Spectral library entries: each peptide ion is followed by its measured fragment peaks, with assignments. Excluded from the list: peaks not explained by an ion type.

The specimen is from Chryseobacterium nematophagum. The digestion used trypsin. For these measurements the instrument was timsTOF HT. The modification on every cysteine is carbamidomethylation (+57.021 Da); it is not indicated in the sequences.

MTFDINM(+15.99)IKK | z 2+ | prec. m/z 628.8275
205.102 | 5 "a2"
362.159 | 10 "b3-H2O"
380.162 | 4 "b3"
495.189 | 16 "b4"
535.324 | 8 "y4"
563.303 | 9 "y9^2+"
563.804 | 12 "y9^2+ isotope"
585.373 | 25 "y5-CH4SO"
649.370 | 49 "y5"
698.460 | 13 "y6-CH4SO"
762.458 | 47 "y6"
813.484 | 31 "y7-CH4SO"
859.475 | 9 "y7-H2O"
877.476 | 31 "y7"
960.551 | 29 "y8-CH4SO"
1024.554 | 100 "y8"
1061.600 | 13 "y9-CH4SO"
1125.598 | 30 "y9"
1256.639 | 67 "precursor"
Conf.: confident, 99%